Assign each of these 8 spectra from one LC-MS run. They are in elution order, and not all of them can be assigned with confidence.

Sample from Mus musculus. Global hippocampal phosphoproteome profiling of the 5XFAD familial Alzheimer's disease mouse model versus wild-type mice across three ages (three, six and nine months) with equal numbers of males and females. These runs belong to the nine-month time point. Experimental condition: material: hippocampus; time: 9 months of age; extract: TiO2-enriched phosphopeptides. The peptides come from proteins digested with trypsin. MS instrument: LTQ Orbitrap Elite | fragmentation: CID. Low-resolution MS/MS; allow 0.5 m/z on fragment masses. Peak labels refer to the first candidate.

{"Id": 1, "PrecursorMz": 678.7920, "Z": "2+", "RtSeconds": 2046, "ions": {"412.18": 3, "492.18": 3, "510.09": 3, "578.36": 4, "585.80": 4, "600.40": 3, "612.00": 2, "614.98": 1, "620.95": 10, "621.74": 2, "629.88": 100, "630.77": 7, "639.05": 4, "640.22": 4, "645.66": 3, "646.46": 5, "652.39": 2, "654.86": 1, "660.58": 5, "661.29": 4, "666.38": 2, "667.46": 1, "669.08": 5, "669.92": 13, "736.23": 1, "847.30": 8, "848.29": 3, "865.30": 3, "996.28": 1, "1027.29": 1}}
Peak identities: 412.18 b4-H3PO4, 510.09 b4, 585.80 y9++, 629.88 p-H3PO4++, 669.92 p-H2O++, 736.23 b6, 865.30 b7, 996.28 y8-H2O
Call: SVRS(ph)PEESTER [90%]
Chemical formula: C50H86N17O25P
Cleavages seen: 4 of 10
Protein's organism: Mus musculus
Measured neutral mass: 1355.569 Da

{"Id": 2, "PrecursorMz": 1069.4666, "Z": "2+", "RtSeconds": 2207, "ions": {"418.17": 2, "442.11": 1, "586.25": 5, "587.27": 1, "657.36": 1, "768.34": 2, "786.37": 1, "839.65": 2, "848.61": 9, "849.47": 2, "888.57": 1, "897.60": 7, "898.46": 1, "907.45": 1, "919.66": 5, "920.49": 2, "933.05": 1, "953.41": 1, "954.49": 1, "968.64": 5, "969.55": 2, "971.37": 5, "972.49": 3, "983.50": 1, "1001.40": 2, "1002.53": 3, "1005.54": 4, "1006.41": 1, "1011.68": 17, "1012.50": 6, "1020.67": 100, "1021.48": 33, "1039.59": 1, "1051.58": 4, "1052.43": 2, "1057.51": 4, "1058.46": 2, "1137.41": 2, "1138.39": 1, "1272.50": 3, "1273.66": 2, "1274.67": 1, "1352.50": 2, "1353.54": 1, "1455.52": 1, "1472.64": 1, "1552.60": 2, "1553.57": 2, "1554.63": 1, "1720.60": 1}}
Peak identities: 586.25 y6, 587.27 y6 iso1, 848.61 y18-H3PO4++, 897.60 y18++, 919.66 y20-H3PO4++, 968.64 y20++, 1001.40 b11, 1020.67 p-H3PO4++, 1039.59 y11-H3PO4, 1137.41 y11, 1138.39 y11 iso1, 1552.60 b16
Call: SDAAPAASDSKPSS(ph)AEPAPSSK [45%]; alternatively SDAAPAAS(ph)DSKPSSAEPAPSSK [30%]; alternatively SDAAPAASDSKPSSAEPAPSS(ph)K [5%]; alternatively SDAAPAASDSKPS(ph)SAEPAPSSK [5%]
The site of the modification is ambiguous.
Protein's organism: Mus musculus
Measured neutral mass: 2136.919 Da

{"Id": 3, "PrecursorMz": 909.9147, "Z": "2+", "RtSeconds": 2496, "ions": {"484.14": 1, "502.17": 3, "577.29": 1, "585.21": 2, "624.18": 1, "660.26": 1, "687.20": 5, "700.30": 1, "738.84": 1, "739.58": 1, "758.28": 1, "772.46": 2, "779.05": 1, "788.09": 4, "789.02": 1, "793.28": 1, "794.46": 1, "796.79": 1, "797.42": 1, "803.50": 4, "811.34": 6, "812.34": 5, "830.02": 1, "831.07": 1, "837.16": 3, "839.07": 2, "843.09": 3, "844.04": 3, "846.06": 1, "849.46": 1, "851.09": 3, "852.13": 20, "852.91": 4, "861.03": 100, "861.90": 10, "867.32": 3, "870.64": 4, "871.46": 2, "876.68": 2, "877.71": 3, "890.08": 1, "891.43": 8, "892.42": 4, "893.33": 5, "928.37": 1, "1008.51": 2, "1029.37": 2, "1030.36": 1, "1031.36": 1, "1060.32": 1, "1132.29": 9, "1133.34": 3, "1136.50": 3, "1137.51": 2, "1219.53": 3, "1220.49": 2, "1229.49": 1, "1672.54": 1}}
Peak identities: 502.17 y4, 585.21 y5-H3PO4, 803.50 y13-H3PO4++, 811.34 y6, 852.13 y13++, 861.03 p-H3PO4++, 893.33 b7, 1136.50 b9, 1137.51 b9 iso1, 1219.53 b10-H3PO4, 1220.49 b10-H3PO4 iso1
Call: DEHLELRDKT(ph)PEEK [99%]
Chemical formula: C73H120N21O31P
Cleavages seen: 5 of 13
Protein's organism: Mus musculus
Measured neutral mass: 1817.815 Da

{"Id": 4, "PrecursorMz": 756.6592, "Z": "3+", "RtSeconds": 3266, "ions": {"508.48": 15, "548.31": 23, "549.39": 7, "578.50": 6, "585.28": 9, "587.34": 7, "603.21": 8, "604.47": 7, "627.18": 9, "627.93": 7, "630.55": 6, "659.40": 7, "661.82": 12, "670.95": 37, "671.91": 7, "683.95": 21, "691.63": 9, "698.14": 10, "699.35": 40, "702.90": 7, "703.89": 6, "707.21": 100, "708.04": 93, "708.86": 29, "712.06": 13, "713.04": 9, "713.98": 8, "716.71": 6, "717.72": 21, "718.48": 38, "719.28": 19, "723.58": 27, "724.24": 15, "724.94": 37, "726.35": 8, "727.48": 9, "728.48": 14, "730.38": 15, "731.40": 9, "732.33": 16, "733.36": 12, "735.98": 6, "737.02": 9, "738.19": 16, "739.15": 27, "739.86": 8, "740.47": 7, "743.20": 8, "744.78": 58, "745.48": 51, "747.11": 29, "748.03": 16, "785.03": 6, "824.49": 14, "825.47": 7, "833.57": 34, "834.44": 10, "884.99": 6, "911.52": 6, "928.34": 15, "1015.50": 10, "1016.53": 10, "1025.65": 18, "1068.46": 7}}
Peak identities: 508.48 b10++, 585.28 b6-H2O, 587.34 b12++, 603.21 b6, 627.18 y11++ or b13-H2O++, 670.95 y12++, 724.24 p-H3PO4+++, 727.48 y13++, 730.38 y6, 731.40 y6 iso1, 735.98 y14-H3PO4++, 833.57 y15++, 928.34 b9, 1015.50 b10
Call: SLSNSNPDISGTPTS(ph)PDDEVR [55%]; alternatively SLSNSNPDIS(ph)GTPTSPDDEVR [15%]; alternatively SLSNSNPDISGT(ph)PTSPDDEVR [10%]; alternatively SLSNSNPDISGTPT(ph)SPDDEVR [10%]
The site of the modification is ambiguous.
Protein's organism: Mus musculus
Measured neutral mass: 2266.956 Da

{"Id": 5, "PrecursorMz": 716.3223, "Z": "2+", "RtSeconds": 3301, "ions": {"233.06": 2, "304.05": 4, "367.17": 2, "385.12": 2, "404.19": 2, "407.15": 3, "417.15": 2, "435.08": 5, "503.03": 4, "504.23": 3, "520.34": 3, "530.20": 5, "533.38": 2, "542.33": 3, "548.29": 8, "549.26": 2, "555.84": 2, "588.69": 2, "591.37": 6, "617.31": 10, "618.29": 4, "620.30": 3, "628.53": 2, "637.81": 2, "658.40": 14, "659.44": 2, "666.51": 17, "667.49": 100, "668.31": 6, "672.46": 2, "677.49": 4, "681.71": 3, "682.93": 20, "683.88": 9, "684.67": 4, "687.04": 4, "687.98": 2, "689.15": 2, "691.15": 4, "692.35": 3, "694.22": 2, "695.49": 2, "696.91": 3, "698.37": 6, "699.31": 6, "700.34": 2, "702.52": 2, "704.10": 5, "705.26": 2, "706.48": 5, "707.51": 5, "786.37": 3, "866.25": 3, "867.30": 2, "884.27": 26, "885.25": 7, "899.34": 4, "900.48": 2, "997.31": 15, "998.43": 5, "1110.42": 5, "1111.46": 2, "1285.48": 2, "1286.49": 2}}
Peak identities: 233.06 b2-H2O, 304.05 b3-H2O, 404.19 y3, 407.15 a4, 417.15 b4-H2O, 435.08 b4, 520.34 a5, 530.20 b5-H2O, 542.33 y10-H3PO4++, 548.29 b5, 549.26 b5 iso1, 591.37 y10++, 617.31 b6-H3PO4, 618.29 b6-H3PO4 iso1, 620.30 y5, 667.49 p-H3PO4++, 699.31 y6-H2O, 786.37 y7-H3PO4, 866.25 y7-H2O, 884.27 y7, 885.25 y7 iso1, 997.31 y8, 998.43 y8 iso1, 1110.42 y9, 1111.46 y9 iso1, 1285.48 b11, 1286.49 b11 iso1
Call: YSALLS(ph)PSEQEK [90%]; alternatively YSALLSPS(ph)EQEK [5%]
The site of the modification is ambiguous.
Chemical formula: C59H95N14O25P
Cleavages seen: 7 of 11
Protein's organism: Mus musculus
Measured neutral mass: 1430.630 Da

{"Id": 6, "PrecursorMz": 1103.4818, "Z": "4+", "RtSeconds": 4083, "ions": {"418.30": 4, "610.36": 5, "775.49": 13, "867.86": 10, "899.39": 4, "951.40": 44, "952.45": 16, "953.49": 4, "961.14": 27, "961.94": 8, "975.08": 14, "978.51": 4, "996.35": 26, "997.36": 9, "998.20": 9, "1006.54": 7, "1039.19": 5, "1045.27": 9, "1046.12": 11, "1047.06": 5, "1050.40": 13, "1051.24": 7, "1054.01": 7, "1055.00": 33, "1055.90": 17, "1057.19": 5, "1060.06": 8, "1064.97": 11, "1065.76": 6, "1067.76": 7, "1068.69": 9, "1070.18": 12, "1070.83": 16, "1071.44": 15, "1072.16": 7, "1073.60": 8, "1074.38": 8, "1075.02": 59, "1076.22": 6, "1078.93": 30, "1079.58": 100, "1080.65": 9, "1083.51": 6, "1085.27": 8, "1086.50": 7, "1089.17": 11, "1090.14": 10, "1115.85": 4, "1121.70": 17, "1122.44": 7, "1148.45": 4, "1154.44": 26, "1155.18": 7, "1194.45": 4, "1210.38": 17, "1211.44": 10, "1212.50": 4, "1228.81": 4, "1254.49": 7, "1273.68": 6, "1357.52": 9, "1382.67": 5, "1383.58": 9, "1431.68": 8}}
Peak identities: 418.30 y4, 610.36 b6, 775.49 b14++, 951.40 b9, 952.45 b9 iso1, 978.51 b18++, 1046.12 y18++, 1060.06 b19++, 1154.44 y30+++, 1228.81 y21++, 1382.67 y25-H3PO4++, 1431.68 y25++
Call: KDVPLGPEDPKEEDGSFDYSDEDNKPLQGS(ph)QTS(ph)LDGTIK [20%]; alternatively KDVPLGPEDPKEEDGSFDYSDEDNKPLQGSQT(ph)S(ph)LDGTIK [20%]; alternatively KDVPLGPEDPKEEDGSFDYS(ph)DEDNKPLQGSQTS(ph)LDGTIK [10%]; alternatively KDVPLGPEDPKEEDGSFDYSDEDNKPLQGS(ph)QT(ph)SLDGTIK [5%]
The site of the modification is ambiguous.
Measured neutral mass: 4409.898 Da

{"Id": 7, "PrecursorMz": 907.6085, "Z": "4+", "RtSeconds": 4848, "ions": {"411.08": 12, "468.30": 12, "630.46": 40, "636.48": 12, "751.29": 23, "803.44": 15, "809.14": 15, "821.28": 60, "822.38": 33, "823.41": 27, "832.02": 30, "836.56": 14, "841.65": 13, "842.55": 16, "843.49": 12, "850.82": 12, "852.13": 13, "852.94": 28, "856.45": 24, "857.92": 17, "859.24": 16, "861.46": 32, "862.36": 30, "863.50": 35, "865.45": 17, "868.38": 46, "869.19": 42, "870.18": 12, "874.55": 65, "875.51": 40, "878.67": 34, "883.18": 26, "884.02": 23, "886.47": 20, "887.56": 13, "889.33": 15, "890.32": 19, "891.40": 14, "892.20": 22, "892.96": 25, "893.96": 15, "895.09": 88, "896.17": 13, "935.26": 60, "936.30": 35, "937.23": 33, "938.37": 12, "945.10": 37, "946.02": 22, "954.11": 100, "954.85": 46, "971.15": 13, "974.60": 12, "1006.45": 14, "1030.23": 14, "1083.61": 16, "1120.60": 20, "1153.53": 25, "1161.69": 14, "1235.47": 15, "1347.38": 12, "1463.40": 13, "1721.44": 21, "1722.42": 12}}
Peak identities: 411.08 y7++, 468.30 y8++, 751.29 b7, 821.28 y7, 822.38 y7 iso1, 832.02 y17++, 883.18 p-H3PO4++++, 935.26 y8, 936.30 y8 iso1, 954.11 y19++, 1006.45 y9 or b9-H3PO4, 1120.60 y11, 1161.69 b21++, 1347.38 b26++, 1463.40 b12, 1721.44 b15, 1722.42 b15 iso1
Call: GQTYATEWS(ph)DDESGNPFGGNEANGGANPFEDDAK [50%]; alternatively GQTYATEWSDDES(ph)GNPFGGNEANGGANPFEDDAK [20%]; alternatively GQTY(ph)ATEWSDDESGNPFGGNEANGGANPFEDDAK [10%]
The site of the modification is ambiguous.
Protein's organism: Mus musculus
Measured neutral mass: 3626.405 Da

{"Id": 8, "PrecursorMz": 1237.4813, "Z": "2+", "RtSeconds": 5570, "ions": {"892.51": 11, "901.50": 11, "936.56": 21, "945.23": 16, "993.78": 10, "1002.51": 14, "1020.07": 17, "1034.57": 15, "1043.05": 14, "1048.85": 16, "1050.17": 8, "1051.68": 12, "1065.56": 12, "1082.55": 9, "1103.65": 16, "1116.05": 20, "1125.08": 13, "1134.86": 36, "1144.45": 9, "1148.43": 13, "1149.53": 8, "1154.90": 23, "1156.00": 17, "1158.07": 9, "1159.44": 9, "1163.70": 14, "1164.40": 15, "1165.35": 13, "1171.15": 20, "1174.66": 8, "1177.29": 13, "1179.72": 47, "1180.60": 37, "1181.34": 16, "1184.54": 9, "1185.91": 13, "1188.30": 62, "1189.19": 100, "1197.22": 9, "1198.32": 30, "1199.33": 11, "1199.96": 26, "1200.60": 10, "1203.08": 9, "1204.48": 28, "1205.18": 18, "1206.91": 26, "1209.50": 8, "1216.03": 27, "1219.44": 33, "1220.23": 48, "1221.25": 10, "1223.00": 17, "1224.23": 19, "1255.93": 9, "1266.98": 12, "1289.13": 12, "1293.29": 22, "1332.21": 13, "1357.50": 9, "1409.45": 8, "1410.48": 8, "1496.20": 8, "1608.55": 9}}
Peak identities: 936.56 y8, 1050.17 b9, 1065.56 y9, 1180.60 y10, 1188.30 p-H3PO4++, 1409.45 b12, 1410.48 b12 iso1
Call: AS(ph)GDDS(ph)PIFEDDESPLYSLEK [85%]
Chemical formula: C100H150N22O47P2
Cleavages seen: 4 of 20
Protein's organism: Mus musculus
Measured neutral mass: 2472.948 Da